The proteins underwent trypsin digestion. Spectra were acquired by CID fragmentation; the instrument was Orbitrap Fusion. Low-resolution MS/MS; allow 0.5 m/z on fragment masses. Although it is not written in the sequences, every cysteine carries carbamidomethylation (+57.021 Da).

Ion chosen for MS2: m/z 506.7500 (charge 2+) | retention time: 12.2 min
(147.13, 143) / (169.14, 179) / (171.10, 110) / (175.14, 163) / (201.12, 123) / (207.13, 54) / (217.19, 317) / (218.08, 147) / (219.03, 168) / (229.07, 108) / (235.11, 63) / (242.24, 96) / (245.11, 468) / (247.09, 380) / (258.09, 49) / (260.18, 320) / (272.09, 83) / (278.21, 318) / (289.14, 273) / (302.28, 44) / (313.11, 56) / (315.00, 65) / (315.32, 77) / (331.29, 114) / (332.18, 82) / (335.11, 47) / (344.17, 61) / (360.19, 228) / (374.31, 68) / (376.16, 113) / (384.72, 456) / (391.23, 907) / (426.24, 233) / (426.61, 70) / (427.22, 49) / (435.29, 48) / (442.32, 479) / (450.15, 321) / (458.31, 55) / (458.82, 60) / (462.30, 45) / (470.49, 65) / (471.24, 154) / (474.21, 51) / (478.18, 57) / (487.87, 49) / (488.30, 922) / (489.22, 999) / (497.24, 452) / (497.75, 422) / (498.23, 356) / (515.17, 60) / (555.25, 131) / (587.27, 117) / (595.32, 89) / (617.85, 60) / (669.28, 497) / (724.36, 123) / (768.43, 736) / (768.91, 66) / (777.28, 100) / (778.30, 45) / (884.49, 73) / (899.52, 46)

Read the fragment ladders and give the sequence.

With a charge of 2+, the precursor at m/z 506.7500 amounts to 1011.485 Da as a neutral molecule.

Stepping through the y ions from the C-terminus, beginning from water plus a proton (19.018):
y1 175.14: +156.12 = R
y2 289.14: +114.00 = N
y3 426.24: +137.10 = H
y4 555.25: +129.01 = E
y5 669.28: +114.03 = N
y6 768.43: +99.15 = V
y7 899.52: +131.09 = M
Between the last y ion and the whole peptide (MH+): 112.97 = L/I

b ions read from the N-terminal end; the starting point is a proton (1.007):
b2 245.11: +244.10 = a gap that fits D + E, or F + P, or L/I + M, or M(+15.99) + P (order open)
b3 344.17: +99.06 = V
b4 458.31: +114.14 = N
b5 587.27: +128.96 = E
b6 724.36: +137.09 = H
Subtract the last b ion from the whole peptide (MH+, less water): 270.12 = a gap that fits N + R (order open)

IMVNEHNR is the matched peptide, and its calculated mass is 1011.492 Da. The mass differences alone cannot distinguish L from I.

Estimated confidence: 99%
Peak labels:
175.14: y1
217.19: a2
245.11: b2
272.09: y2-NH3
278.21: y4²⁺
289.14: y2
335.11: y5²⁺
344.17: b3
384.72: y6²⁺
426.24: y3
450.15: y7²⁺
458.31: b4
497.75: precursor-H2O²⁺
555.25: y4
587.27: b5
669.28: y5
724.36: b6
768.43: y6
899.52: y7